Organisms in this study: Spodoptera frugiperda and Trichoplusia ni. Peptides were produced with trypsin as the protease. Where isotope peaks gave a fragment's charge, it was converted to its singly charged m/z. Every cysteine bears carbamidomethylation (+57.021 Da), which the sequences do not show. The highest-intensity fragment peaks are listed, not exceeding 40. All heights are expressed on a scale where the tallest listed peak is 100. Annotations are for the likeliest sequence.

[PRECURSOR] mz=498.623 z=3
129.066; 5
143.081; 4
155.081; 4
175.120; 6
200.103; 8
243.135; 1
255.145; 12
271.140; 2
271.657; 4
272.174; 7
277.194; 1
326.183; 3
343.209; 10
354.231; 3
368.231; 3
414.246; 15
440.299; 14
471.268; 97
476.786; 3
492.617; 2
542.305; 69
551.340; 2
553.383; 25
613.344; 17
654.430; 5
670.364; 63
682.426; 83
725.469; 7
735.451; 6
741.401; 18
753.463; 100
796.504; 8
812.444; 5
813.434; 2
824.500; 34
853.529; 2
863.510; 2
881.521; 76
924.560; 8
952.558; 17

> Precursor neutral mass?
By the relation M = (m/z − 1.00728) × 3, M is 1492.847 Da.

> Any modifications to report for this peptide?
Nope.

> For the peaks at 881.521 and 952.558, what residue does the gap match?
Between the peaks lies a gap of 71.037, matching alanine (A), for which the residue mass is 71.037.

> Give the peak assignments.
175.12: y1, 272.17: y2, 343.21: y3, 414.25: y4, 471.27: y5, 542.31: y6, 271.66: y6 2+, 613.34: y7, 670.36: y8, 741.40: y9, 812.44: y10, 440.30: b4, 553.38: b5, 277.19: b5 2+, 682.43: b6, 753.46: b7, 824.50: b8, 881.52: b9, 952.56: b10, 476.79: b10 2+, 255.15: y2-NH3, 326.18: y3-NH3, 735.45: b7-H2O, 368.23: b7-H2O 2+, 863.51: b9-H2O, 654.43: a6, 725.47: a7, 796.50: a8, 853.53: a9, 924.56: a10, 492.62: prec-H2O 3+, 129.07: int. AG, 143.08: int. AA, 200.10: int. AAG, 243.14: int. LE, 271.14: int. AAGA

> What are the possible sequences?
RAVLLEAAGAAGAAPR (confidence 0.99)

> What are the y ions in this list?
y1, y2, y3, y4, y5, y6, y7, y8, y9 and y10.